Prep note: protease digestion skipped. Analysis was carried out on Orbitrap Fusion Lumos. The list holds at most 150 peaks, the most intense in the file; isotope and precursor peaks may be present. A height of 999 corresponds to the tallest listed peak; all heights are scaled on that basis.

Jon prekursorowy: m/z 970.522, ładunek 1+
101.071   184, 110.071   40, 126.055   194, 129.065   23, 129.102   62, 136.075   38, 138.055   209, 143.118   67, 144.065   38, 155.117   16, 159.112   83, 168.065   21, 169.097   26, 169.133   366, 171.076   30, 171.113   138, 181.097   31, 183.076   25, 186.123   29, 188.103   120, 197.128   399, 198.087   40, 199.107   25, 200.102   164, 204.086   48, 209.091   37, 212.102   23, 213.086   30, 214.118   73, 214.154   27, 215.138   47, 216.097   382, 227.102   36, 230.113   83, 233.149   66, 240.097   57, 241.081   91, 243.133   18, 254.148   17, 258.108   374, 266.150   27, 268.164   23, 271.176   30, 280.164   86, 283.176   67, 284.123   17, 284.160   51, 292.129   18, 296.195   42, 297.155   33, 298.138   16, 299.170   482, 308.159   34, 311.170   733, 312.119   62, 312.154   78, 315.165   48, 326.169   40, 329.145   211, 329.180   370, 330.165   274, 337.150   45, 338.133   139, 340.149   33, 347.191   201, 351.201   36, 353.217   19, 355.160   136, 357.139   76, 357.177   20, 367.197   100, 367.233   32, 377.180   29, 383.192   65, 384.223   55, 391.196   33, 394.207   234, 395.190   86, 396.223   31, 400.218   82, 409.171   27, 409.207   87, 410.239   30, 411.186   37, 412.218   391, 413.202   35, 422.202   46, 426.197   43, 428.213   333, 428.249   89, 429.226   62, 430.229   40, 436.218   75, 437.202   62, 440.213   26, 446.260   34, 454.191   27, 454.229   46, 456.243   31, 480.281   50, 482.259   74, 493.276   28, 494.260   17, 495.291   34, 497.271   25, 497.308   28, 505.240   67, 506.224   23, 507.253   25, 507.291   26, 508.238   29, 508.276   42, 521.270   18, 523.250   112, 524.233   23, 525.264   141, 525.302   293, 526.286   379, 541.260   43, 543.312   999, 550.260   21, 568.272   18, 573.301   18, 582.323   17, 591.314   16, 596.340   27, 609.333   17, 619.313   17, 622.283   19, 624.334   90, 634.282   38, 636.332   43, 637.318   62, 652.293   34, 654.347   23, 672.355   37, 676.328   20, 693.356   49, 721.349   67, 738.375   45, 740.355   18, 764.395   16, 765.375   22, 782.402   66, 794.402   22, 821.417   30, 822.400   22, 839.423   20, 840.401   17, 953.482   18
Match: VAQEPVNTL 0.99
Monoisotopic mass: 969.5131 Da; Intensity explained: 49%; Bond coverage: 7 of 8; Source protein: Protein PRRC2C (PRRC2C, Q9Y520); Protein positions: 1464-1472; Neutral mass: 969.515 Da; Order not shown by the fragments: V1-A2
Fragment assignments: 543.31 is y5, 311.17 is int(PVN), 299.17 is b3, 412.22 is int(PVNT), 526.29 is y5-17, 329.18 is y3-18, 428.21 is b4, 525.30 is y5-18, 329.15 is int(AQE), 347.19 is y3, 101.07 is imm Q, 525.26 is b5, 171.11 is b2, 355.16 is int(QEP), 624.33 is b6, 428.25 is y4-18, 400.22 is a4, 143.12 is a2, 721.35 is b7-17, 233.15 is y2, 782.40 is y7-18, 315.17 is int(VNT), 215.14 is y2-18, 454.23 is int(QEPV), 738.38 is b7, 337.15 is int(QEP-18), 426.20 is int(AQEP), 326.17 is int(EPV), 672.36 is y6, 411.19 is b4-17, 308.16 is int(EPV-18), 446.26 is y4, 297.16 is int(VNT-18), 271.18 is a3, 821.42 is b8-18, 508.24 is b5-17, 596.34 is a6, 440.21 is int(EPVN), 497.27 is a5, 507.25 is b5-18, 654.35 is y6-18, 822.40 is b8-17, 839.42 is b8